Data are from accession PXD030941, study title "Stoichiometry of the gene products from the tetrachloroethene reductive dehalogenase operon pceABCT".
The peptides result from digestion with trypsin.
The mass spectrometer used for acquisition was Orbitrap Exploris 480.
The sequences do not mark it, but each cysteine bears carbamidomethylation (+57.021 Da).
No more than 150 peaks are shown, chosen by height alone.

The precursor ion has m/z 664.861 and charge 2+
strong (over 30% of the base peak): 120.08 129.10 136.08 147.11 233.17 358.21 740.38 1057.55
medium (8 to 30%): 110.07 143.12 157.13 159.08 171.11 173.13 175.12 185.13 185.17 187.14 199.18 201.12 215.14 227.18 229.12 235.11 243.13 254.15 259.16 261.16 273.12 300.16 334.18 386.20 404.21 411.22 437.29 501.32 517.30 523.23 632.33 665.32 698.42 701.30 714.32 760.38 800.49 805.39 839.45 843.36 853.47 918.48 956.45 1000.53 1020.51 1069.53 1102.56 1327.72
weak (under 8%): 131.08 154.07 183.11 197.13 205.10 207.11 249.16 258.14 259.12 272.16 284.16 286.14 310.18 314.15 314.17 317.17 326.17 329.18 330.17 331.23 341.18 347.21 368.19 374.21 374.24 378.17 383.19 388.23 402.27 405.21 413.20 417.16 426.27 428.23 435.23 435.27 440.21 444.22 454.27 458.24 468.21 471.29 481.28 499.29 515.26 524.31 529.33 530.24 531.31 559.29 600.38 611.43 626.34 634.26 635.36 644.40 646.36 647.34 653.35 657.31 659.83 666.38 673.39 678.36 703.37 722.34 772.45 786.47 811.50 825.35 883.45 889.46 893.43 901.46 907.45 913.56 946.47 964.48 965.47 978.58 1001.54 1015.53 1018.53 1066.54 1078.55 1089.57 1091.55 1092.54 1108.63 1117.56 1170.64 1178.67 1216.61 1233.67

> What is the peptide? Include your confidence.
GTLGFISEITYK
P(correct): 99%
Not ruled out: none

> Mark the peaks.
120.08: imm. F | 129.10: y1-H2O | 131.08: a2 | 136.08: imm. Y | 147.11: y1 | 159.08: b2 | 254.15: b3-H2O | 272.16: b3 | 310.18: y2 | 329.18: b4 | 330.17: int. ISE | 405.21: int. GFIS | 411.22: y3 | 458.24: b5-H2O | 524.31: y4 | 653.35: y5 | 740.38: y6 | 853.47: y7 | 1000.53: y8 | 1001.54: y8+i | 1057.55: y9 | 1170.64: y10

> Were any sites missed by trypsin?
None present.

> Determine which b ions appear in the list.
b2, b3 and b4.

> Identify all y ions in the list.
y1, y2, y3, y4, y5, y6, y7, y8, y9 and y10.